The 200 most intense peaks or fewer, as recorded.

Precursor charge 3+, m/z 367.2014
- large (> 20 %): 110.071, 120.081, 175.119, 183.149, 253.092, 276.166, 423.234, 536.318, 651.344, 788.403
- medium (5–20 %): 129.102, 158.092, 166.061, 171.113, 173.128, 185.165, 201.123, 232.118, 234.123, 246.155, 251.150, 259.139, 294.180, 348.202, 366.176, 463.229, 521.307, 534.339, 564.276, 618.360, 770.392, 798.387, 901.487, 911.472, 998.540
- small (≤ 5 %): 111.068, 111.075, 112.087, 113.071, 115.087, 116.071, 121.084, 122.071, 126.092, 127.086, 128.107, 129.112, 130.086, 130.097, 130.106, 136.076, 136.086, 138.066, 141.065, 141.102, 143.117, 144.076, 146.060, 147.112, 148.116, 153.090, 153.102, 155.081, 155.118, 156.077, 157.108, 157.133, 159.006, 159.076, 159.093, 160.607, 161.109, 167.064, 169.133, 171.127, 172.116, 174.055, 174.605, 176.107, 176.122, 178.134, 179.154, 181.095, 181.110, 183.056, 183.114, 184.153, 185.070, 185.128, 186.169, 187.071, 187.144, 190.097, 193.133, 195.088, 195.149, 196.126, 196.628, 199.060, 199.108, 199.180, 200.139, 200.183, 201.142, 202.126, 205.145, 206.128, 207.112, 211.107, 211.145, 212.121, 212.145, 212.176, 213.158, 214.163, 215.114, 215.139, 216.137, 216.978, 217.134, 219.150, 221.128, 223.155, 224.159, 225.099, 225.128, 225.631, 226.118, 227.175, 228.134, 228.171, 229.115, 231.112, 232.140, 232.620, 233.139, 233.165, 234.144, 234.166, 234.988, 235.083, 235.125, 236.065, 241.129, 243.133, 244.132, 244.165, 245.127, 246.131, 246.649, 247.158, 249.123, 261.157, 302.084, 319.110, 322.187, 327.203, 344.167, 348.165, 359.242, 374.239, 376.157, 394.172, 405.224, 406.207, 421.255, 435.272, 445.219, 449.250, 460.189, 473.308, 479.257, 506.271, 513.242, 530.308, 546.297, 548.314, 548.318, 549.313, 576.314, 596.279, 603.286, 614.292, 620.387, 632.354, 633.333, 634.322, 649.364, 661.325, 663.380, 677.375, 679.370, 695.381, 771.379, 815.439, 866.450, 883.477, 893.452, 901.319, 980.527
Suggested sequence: TPLHDLFTR (prob. 99%)
Mods: none | Calculated mass: 1098.5822 Da | Error: +0.2 ppm | Matched intensity: 70% | Backbone bonds with an ion: 8 of 8 | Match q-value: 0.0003 | From protein: SFRICE_012280 (SFRICE_012280, A0A2H1VHG1) | Taxon: Spodoptera frugiperda | Precursor neutral mass: 1098.582 Da
Fragment ions:
788.403 → y6
110.071 → imm. H
651.344 → y5
423.234 → y3
536.318 → y4
175.119 → y1
120.081 → imm. F
276.166 → y2
183.149 → int PL-CO
253.092 → int HD
901.487 → y7
463.229 → int PLHD
251.150 → int LH
998.540 → y8
259.139 → y2-NH3
366.176 → int LHD
348.202 → int PLH
770.392 → y6-H2O
171.113 → a2
294.180 → b3-H2O
158.092 → y1-NH3
564.276 → b5
261.157 → int LF
223.155 → int LH-CO
406.207 → y3-NH3
576.314 → int PLHDL
211.145 → int PL
233.165 → int LF-CO
421.255 → a4
111.075 → imm. H M+1
980.527 → y8-H2O
221.128 → int FT-CO
184.153 → int PL-CO M+1
199.108 → b2
634.322 → y5-NH3
249.123 → int FT
771.379 → y6-NH3
112.087 → imm. R-NH3
225.128 → b4++
121.084 → imm. F M+1
883.477 → y7-H2O
176.122 → y1 M+1
633.333 → y5-H2O
212.121 → y3++
405.224 → y3-H2O
513.242 → int HDLF
157.108 → y1-H2O
449.250 → b4
479.257 → int LHDL
224.159 → int LH-CO M+1
231.112 → int FT-H2O
234.166 → int LF-CO M+1
225.099 → int HD-CO
225.631 → b4++ M+1
181.095 → b2-H2O
172.116 → a2 M+1
129.112 → imm. R

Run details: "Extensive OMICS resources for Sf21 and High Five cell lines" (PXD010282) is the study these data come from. Species listed for the study: Spodoptera frugiperda and Trichoplusia ni. Experimental condition: strain: Sf21; material: cells; extract: tryptic peptides, high pH reversed-phase prefractionated; method: MaxQuant Andromeda peak list, HCD FTMS. Digested with trypsin. Fragment peaks have been charge-reduced to 1+ wherever their charge could be determined.